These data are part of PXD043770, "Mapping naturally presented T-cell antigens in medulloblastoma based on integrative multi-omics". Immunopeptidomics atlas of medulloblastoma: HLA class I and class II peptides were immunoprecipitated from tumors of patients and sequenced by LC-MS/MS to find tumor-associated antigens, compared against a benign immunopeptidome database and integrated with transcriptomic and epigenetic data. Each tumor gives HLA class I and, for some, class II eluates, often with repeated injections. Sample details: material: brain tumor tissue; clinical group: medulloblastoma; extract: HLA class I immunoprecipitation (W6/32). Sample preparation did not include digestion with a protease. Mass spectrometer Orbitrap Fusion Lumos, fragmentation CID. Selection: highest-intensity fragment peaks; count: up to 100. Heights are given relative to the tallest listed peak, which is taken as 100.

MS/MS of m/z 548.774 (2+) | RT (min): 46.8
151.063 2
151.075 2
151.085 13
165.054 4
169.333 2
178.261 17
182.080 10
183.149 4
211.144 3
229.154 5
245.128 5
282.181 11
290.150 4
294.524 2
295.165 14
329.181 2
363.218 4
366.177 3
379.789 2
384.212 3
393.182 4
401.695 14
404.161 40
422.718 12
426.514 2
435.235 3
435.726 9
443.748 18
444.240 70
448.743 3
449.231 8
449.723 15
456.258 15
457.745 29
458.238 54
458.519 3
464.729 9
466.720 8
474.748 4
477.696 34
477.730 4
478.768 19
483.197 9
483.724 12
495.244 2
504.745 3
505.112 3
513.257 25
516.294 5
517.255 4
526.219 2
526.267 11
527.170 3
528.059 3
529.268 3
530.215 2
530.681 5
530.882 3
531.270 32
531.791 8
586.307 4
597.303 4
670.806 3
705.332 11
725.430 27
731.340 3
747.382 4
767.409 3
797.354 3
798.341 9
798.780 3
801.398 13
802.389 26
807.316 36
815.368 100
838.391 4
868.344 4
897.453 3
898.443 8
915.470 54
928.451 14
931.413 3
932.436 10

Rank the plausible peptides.
* APIPHDGNLY, 0.99

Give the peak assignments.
{"y1+": 182.080, "y2+": 295.165, "y7+": 815.368, "y8+": 928.451, "y8++": 464.729, "y9++": 513.257, "b3+": 282.181, "b5+": 516.294, "b8+": 802.389, "b8++": 401.695, "b9+": 915.470, "b9++": 458.238, "y7-H2O+": 797.354, "y7-NH3+": 798.341, "y9-NH3++": 504.745, "b2-H2O+": 151.085, "b8-NH3++": 393.182, "b9-H2O+": 897.453, "b9-NH3+": 898.443, "b9-H2O++": 449.231, "b9-NH3++": 449.723, "PI-CO internal": 183.149, "PI internal": 211.144}